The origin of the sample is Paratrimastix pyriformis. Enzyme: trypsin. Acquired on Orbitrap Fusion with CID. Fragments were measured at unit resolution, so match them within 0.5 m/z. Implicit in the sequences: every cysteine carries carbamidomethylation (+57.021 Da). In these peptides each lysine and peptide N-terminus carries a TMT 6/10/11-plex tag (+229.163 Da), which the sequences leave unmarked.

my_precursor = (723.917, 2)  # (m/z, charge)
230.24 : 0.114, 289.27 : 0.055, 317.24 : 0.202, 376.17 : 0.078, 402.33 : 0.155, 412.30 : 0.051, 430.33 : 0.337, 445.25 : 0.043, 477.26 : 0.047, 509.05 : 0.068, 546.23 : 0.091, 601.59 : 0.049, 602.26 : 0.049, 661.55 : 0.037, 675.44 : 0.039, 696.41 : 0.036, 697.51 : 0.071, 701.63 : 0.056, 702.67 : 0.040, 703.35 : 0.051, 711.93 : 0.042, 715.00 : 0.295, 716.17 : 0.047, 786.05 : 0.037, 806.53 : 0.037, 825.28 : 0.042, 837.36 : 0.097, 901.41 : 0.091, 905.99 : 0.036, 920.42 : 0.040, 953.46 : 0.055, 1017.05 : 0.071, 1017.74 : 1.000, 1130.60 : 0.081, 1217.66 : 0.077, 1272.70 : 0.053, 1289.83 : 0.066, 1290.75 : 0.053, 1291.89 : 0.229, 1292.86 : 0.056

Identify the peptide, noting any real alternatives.
SIPGLQQYGVR [high]

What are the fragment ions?
289.27 a1 | 317.24 b1 | 402.33 a2 | 412.30 b2-H2O | 430.33 b2 | 477.26 y4-NH3 | 697.51 b5 | 715.00 p-H2O++ | 920.42 y8 | 953.46 b7 | 1017.74 y9 | 1130.60 y10 | 1272.70 b10

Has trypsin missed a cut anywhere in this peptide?
Missed cleavages: none.

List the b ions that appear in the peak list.
b1, b2, b5, b7 and b10.